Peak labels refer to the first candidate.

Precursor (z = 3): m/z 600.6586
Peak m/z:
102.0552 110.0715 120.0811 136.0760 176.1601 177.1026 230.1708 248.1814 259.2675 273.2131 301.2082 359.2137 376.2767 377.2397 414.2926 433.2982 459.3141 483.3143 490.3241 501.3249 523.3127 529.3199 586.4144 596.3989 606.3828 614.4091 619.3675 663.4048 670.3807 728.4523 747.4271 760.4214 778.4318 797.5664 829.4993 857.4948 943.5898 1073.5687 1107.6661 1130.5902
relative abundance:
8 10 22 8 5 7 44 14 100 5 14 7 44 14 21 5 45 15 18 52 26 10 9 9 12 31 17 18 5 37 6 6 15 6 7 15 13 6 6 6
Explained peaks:
- y(1), 376.2767
- y(2), 523.3127
- y(3), 670.3807
- b(1), 301.2082
- b(2), 414.2926
- b(3), 501.3249
- b(4), 614.4091
- b(5), 728.4523
- b(6), 857.4948
- b(8), 1073.5687
- b(9), 1130.5902
- y(2)-CH4SO, 459.3141
- y(3)-CH4SO, 606.3828
- y(4)-CH4SO, 663.4048
- y(5)-CH4SO, 778.4318
- b(3)-H2O, 483.3143
- b(4)-H2O, 596.3989
- a(1), 273.2131
- a(4), 586.4144
- a(6), 829.4993
- E immonium, 102.0552
- F immonium, 120.0811
- whole tag, 230.1708
Hits:
#1 (tmt)-ALSLNETDGFM(ox)K(tmt) [99%]
Modified residues: a TMT 6/10/11-plex tag on the N-terminus, oxidation on M11 and a TMT 6/10/11-plex tag on K12
Chemical formula: C73[13C]8H132N16[15N]2O25S
Theoretical neutral mass: 1798.9541 Da
Precursor mass error: -0.1 ppm
Bond coverage: 10 of 11
Order not fixed by the main ion series: T7-D8

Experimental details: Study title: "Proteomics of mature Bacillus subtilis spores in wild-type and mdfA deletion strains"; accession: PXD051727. The sample under study is from Bacillus subtilis PY79. Recorded for this sample: strain: PY79; material: mature spores; extract: high pH reversed-phase peptide fraction; fraction: 5. Enzymatic digestion was performed using trypsin. The instrument was Orbitrap Fusion.